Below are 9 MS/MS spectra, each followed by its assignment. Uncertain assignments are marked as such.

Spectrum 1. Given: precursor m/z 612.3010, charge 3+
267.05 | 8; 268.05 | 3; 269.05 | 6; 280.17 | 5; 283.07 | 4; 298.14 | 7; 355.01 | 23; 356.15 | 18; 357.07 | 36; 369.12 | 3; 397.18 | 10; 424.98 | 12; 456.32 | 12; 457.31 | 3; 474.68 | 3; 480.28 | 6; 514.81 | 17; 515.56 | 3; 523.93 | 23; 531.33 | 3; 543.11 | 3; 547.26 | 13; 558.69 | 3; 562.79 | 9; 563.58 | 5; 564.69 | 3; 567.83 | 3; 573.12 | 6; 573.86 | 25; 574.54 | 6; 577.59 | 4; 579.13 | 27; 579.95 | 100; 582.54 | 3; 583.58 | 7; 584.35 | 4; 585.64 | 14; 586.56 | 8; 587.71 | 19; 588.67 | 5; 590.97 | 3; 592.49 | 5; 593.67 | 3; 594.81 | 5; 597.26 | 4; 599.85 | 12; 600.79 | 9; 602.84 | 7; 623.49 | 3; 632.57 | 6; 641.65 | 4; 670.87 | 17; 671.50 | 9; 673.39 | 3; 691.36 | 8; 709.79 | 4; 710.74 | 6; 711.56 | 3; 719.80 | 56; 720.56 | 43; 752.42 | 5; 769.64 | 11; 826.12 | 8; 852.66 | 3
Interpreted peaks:
y4	456.32
y7 2+	424.98
y11 2+	671.50
y12 2+	719.80
y13 2+	769.64
y14 2+	826.12
b3	298.14
b4	397.18
b3-H2O	280.17
p-H3PO4 3+	579.95
y4 iso1	457.31
Top hit: SPLVPKSPT(+79.97)PKS(+79.97)PPSR [moderate, 65%]; else SPLVPKS(+79.97)PTPKS(+79.97)PPSR [very low, 25%]
The fragments leave the site open.
Species: Mus musculus

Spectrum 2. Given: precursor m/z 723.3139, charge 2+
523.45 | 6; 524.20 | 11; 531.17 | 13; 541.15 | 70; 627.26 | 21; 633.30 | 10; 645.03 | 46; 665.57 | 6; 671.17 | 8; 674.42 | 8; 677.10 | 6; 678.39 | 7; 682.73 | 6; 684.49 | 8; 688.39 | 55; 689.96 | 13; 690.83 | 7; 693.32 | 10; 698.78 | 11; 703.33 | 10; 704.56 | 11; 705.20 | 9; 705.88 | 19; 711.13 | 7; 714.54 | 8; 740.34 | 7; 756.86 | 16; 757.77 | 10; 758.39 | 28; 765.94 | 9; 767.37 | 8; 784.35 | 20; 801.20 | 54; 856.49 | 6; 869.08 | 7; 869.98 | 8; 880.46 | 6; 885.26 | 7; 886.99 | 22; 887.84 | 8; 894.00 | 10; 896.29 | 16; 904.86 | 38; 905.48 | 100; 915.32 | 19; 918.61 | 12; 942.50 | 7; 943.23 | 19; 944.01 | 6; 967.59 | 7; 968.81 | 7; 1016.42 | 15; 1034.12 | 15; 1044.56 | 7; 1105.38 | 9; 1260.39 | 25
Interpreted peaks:
y4	531.17
y5	645.03
y7	905.48
y8	1034.12
y9	1105.38
b5	541.15
b6	688.39
b7	801.20
b8	915.32
b9	1044.56
b11	1260.39
b5-NH3	524.20
b6-NH3	671.17
b7-NH3	784.35
Top hit: LNLAEFLNEDTS(+79.97) [high, 85%]; else LNLAEFLNEDT(+79.97)S [very low, 10%]
The fragments leave the site open.
Chemical formula: C59H93N14O26P
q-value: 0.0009
Species: Mus musculus

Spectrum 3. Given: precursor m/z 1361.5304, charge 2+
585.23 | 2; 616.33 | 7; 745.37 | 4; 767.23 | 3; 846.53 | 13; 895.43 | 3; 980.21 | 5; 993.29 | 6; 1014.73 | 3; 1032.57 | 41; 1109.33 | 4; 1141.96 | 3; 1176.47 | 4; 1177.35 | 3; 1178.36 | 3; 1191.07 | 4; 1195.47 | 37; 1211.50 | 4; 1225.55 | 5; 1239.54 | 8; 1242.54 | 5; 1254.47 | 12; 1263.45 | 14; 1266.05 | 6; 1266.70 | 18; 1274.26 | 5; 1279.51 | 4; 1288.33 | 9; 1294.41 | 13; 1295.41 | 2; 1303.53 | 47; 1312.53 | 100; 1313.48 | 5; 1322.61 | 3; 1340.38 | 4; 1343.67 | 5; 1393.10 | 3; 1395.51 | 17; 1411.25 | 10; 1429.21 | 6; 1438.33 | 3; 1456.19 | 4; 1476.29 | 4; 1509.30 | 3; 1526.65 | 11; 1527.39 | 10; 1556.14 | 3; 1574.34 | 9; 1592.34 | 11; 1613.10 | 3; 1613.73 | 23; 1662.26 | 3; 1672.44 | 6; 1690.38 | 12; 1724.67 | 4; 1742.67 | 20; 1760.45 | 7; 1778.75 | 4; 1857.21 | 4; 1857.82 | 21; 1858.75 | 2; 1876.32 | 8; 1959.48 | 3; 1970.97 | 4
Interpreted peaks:
y5	616.33
y6	745.37
y7	846.53
y8	1032.57
y9	1195.47
y10	1266.70
y11	1395.51
y12	1526.65
y13	1613.73
y14	1742.67
y15	1857.82
y16	1970.97
y19 2+	1191.07
b5	585.23
b8	980.21
b9	1109.33
b12	1456.19
b13	1527.39
b14	1690.38
y14-H2O	1724.67
y19-H3PO4 2+	1141.96
y20-H3PO4 2+	1225.55
b7-H3PO4	767.23
b12-H2O	1438.33
b13-H2O	1509.30
b14-H3PO4	1592.34
b14-H2O	1672.44
b15-H3PO4	1778.75
b16-H2O	1959.48
p-H3PO4 2+	1312.53
y15 iso1	1858.75
Top hit: SSS(+79.97)QDS(+79.97)LDESMEAYWTELENIK [high, 85%]; else SS(+79.97)SQDS(+79.97)LDESMEAYWTELENIK [very low, 10%]
The fragments leave the site open.
Chemical formula: C108H166N26O50P2S
Species: Mus musculus

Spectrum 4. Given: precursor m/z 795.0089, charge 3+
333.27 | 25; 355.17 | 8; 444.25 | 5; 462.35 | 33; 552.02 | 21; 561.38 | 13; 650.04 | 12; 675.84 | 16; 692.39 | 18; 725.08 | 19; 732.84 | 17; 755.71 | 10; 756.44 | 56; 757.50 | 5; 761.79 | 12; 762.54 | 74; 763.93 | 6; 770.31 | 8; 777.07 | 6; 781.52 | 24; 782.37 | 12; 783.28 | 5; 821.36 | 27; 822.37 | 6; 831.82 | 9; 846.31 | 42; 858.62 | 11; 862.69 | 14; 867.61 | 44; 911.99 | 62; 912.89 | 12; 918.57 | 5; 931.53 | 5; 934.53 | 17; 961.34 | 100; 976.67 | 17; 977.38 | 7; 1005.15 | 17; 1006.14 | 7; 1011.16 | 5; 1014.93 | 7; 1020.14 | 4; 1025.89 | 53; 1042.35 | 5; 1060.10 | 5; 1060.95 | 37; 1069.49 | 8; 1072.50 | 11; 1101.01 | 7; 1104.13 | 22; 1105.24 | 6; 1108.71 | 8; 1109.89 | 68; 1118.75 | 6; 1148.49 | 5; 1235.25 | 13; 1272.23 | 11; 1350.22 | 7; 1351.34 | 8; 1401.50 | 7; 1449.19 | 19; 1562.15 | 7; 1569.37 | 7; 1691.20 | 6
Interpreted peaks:
y3	333.27
y4	462.35
y5	561.38
y6	692.39
y7	821.36
y8	934.53
y10	1148.49
y15 2+	867.61
y16 2+	931.53
y17 2+	1014.93
y18 2+	1072.50
b3	355.17
b5	650.04
b8	1005.15
b9	1104.13
b10	1235.25
b11	1350.22
b11 2+	675.84
b12 2+	725.08
b13 2+	781.52
b14 2+	846.31
b15 2+	911.99
b16 2+	961.34
b17 2+	1025.89
b18 2+	1069.49
y4-H2O	444.25
y15-H2O 2+	858.62
b5-H3PO4	552.02
b12-H3PO4	1351.34
b13-H3PO4 2+	732.84
b15-H3PO4 2+	862.69
b19-H2O 2+	1109.89
p-H3PO4 3+	762.54
y7 iso1	822.37
b8 iso1	1006.14
b9 iso1	1105.24
Top hit: (-17.03)-QQDS(+79.97)QPEEVMDVLEMVESVK [very high, 99%]
Chemical formula: C96H156N23O41PS2
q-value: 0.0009
Species: Mus musculus

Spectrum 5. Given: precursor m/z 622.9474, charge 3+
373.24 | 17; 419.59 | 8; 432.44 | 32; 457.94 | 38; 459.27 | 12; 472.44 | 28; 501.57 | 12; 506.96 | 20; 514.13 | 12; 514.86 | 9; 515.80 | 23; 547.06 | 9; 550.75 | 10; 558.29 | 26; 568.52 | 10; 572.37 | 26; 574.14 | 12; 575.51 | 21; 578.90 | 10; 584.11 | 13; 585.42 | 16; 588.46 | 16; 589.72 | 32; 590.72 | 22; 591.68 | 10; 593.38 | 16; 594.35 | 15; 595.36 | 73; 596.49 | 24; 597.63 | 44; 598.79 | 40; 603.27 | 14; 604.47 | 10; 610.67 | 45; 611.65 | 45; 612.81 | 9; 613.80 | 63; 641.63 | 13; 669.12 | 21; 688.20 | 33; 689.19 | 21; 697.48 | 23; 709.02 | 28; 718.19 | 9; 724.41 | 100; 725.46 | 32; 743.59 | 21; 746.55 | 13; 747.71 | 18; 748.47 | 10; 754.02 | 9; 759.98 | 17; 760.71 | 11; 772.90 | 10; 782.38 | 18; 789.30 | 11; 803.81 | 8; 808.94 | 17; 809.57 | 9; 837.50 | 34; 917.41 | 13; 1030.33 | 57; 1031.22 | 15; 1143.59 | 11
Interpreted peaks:
y3	432.44
y4	595.36
y5	724.41
y6	837.50
y9 2+	611.65
y10 2+	669.12
y12 2+	808.94
b7	917.41
b7 2+	459.27
b8 2+	515.80
b9	1143.59
b9 2+	572.37
b12 2+	782.38
y12-H3PO4 2+	759.98
y4 iso1	596.49
Top hit: YSS(+79.97)LDRDLIEYQER [high, 90%]
Chemical formula: C77H120N21O31P
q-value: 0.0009
Species: Mus musculus

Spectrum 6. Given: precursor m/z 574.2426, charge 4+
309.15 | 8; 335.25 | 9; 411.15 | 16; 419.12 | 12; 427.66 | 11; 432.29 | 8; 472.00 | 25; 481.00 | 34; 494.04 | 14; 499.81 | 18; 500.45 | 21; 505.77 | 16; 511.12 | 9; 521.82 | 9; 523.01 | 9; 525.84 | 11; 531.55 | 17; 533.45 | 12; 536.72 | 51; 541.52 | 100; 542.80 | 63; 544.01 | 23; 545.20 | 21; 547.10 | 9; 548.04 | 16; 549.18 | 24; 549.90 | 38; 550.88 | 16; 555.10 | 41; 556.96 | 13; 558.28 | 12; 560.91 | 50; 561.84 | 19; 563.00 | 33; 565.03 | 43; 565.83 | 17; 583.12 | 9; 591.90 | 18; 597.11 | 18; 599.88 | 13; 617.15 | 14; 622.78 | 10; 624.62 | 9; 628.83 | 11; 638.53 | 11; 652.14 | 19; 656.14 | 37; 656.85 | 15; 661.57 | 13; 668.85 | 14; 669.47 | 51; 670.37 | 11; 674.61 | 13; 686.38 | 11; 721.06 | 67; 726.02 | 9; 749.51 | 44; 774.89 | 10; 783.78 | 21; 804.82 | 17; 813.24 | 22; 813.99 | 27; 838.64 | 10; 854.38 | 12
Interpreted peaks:
y3	411.15
y5	555.10
y6	669.47
y8	854.38
y10 2+	556.96
b12 2+	656.14
b13 2+	721.06
b13 3+	481.00
b14 2+	749.51
b15 3+	542.80
p-H3PO4 4+	549.90
y6 iso1	670.37
Top hit: WLHSGRGDDASEEGQNGSS(+79.97)PK [moderate, 80%]; else WLHSGRGDDASEEGQNGS(+79.97)SPK [very low, 5%]
The fragments leave the site open.
Species: Mus musculus

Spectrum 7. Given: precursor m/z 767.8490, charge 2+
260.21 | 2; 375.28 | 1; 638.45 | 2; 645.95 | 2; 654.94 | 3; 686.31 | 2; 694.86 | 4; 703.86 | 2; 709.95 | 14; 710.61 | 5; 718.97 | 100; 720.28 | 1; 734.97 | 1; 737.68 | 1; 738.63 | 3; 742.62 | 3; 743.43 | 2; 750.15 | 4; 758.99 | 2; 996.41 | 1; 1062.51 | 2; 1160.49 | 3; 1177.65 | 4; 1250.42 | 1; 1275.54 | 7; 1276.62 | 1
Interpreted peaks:
y2	260.21
y3	375.28
b5	686.31
b10	1160.49
b11	1275.54
b11 2+	638.45
b12 2+	694.86
b10-H3PO4	1062.51
b11-H3PO4	1177.65
b12-H3PO4 2+	645.95
p-H3PO4 2+	718.97
p-H2O 2+	758.99
b11 iso1	1276.62
Top hit: RKS(+79.97)SFSNSADDIK [low, 50%]; else RKSS(+79.97)FSNSADDIK [low, 45%]
The fragments leave the site open.
Species: Mus musculus

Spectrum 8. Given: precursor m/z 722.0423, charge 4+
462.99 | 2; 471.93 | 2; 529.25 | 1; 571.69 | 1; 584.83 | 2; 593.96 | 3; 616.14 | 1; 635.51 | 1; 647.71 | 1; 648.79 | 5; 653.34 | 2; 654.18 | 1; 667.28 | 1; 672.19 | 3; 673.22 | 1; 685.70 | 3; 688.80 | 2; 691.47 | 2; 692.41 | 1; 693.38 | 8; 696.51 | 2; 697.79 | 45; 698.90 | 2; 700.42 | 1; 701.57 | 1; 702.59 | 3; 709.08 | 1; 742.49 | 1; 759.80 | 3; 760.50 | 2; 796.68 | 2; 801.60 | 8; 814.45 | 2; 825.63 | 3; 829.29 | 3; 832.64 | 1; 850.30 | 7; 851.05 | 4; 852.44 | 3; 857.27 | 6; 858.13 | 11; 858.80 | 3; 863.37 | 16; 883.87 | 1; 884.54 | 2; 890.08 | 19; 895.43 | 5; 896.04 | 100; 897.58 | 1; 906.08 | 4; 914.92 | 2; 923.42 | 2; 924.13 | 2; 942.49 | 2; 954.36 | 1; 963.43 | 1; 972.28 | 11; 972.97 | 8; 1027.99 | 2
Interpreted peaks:
y13 2+	850.30
y14 2+	914.92
y15 2+	972.28
y20 3+	858.13
y21 3+	896.04
b7	814.45
b8	942.49
y13-H3PO4 2+	801.60
y15-H3PO4 2+	923.42
y21-H3PO4 3+	863.37
y21-H2O 3+ or y21-NH3 3+	890.08
p-H3PO4 4+	697.79
Top hit: SLLSHEFQDETDTEEETLYS(+79.97)S(+79.97)KH [very low, 30%]; else SLLSHEFQDETDTEEETLY(+79.97)SS(+79.97)KH [very low, 10%]; else SLLSHEFQDETDTEEETLY(+79.97)S(+79.97)SKH [very low, 10%]; else SLLSHEFQDET(+79.97)DTEEETLYSS(+79.97)KH [very low, 5%]
The fragments leave the site open.

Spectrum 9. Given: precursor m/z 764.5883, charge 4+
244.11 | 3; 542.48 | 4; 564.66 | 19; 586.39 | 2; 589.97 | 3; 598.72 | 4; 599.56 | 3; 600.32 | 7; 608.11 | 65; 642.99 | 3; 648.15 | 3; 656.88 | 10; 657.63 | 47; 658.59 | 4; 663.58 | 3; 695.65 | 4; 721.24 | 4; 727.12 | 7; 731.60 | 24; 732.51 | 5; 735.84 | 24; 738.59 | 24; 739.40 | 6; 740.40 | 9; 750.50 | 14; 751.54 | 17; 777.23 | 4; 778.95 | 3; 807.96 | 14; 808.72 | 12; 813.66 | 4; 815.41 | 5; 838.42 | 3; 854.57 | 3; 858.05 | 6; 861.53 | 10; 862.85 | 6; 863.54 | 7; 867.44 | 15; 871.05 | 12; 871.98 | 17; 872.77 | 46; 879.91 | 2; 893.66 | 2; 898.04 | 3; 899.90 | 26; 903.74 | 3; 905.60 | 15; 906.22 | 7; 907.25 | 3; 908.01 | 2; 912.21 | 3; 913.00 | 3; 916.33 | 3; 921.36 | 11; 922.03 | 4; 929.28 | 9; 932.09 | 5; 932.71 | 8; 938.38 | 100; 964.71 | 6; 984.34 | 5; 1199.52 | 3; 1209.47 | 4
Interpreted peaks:
y12 2+	657.63
y13 2+	750.50
y14 2+	807.96
y15 2+	872.77
y16 2+	929.28
y19 3+	738.59
y23 3+	899.90
y24 3+	938.38
b2	244.11
b10	1199.52
b10 2+	600.32
b11 2+	656.88
b13 2+	778.95
b14 2+	871.98
b15 2+	921.36
b21 2+	1209.47
y24-H3PO4 3+	905.60
b9 2+ or y10 2+	564.66
y11 2+ or b11-H3PO4 2+	608.11
p-H3PO4 4+	740.40
Top hit: DQDS(+79.97)SDDERALEDWVSSETTALPRPR [low, 55%]; else DQDSS(+79.97)DDERALEDWVSSETTALPRPR [low, 40%]
The fragments leave the site open.
Species: Mus musculus

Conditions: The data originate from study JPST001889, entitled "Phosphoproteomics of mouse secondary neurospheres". Sample species: Mus musculus. Proteins extracted from secondary neurospheres, digested, phosphopeptides enriched by HAMMOC (hydroxy acid-modified metal oxide chromatography), label-free nanoLC-MS/MS on LTQ Orbitrap, Mascot search, phosphopeptide peak areas clustered. Proteins were cut into peptides with trypsin. Note that the instrument was LTQ Orbitrap. Fragments were measured at unit resolution, so match them within 0.5 m/z.